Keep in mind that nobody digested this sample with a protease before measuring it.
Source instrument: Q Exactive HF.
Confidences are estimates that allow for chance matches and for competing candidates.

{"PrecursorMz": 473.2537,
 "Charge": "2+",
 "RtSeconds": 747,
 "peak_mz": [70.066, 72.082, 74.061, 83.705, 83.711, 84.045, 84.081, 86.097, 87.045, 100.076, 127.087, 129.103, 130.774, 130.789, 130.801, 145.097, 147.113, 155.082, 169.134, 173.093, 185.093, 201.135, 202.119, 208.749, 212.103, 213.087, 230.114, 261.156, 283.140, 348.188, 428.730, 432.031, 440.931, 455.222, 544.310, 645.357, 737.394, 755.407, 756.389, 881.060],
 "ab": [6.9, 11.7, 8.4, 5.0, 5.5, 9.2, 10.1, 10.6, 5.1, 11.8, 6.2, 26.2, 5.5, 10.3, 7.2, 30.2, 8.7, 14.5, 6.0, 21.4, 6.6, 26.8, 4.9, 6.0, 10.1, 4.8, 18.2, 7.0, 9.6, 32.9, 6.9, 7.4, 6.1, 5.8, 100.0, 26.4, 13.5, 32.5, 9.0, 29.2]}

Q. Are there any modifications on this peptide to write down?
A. No modifications to list.

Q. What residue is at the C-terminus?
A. K (lysine).

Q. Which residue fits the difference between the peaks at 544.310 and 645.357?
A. Observed difference: 101.047. Matching residue: threonine (T). Residue mass: 101.048.

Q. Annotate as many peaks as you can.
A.
  147.113 y1 +K
  261.156 y2 +N
  348.188 y3 +S
  544.310 y5 +PV
  645.357 y6 +T
  173.093 b2 +AT
  129.103 y1-H2O
  755.407 y7-H2O
  756.389 y7-NH3
  428.730 y8-H2O^2
  155.082 b2-H2O
  283.140 b3-H2O
  145.097 a2
  202.119 int(TQ-CO)
  212.103 int(TQ-H2O)
  230.114 int(TQ)
  70.066 imm P
  72.082 imm V
  74.061 imm T
  84.045 imm Q-NH3
  84.081 imm K-NH3

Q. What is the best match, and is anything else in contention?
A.
  ATQTPVSNK (0.99)

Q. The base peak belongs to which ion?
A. For m/z 544.310, the assignment is y5: the last 5 residues (PVSNK), charge 1+.